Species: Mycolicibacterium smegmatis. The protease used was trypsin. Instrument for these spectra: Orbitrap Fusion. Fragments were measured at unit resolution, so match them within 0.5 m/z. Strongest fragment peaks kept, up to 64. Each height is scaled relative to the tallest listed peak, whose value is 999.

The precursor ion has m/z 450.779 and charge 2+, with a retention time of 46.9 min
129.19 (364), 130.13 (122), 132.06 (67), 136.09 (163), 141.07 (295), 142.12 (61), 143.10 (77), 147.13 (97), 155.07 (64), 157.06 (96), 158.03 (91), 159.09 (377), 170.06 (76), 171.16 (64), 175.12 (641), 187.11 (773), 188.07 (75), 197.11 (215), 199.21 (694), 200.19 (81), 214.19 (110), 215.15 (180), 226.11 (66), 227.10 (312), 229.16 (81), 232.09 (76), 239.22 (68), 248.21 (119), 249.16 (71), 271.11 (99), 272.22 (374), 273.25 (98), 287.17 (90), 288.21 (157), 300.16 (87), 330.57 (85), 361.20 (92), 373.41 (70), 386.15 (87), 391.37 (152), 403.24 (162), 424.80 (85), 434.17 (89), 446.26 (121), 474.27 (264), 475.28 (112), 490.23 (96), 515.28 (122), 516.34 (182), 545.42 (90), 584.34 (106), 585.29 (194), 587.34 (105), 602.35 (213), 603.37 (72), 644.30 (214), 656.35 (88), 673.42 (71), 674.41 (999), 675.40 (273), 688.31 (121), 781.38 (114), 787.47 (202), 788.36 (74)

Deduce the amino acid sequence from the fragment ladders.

The precursor sits at m/z 450.779 with charge 2+, so the neutral mass is 899.543 Da.

Here is the y series, read from the C-terminus and starting from water plus a proton (19.018):
y1 175.12: +156.10 = R
y3 403.24: +228.12 = maybe D + L/I, or E + V, or M + P, or N + N; order not shown
y4 516.34: +113.10 = L/I
y5 587.34: +71.00 = A
y6 674.41: +87.07 = S
y7 787.47: +113.06 = L/I
Last y ion to MH+: 113.08 = L/I

Putting the steps together: LLSAL[228.12]R. This is not a full sequence. L is written for L/I.

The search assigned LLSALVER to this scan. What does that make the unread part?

- VE: calculated 228.111, observed 228.12
Calculated mass 899.544 Da; observed 899.543 Da.

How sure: 99%
Ion assignments: y6 (674.41), a2 (199.21), y1 (175.12), b2 (227.10), y6 iso1 (675.40), y7 (787.47), y4 (516.34), y3 (403.24), y5 (587.34), y2-NH3 (287.17), y6-H2O (656.35), y7 iso1 (788.36)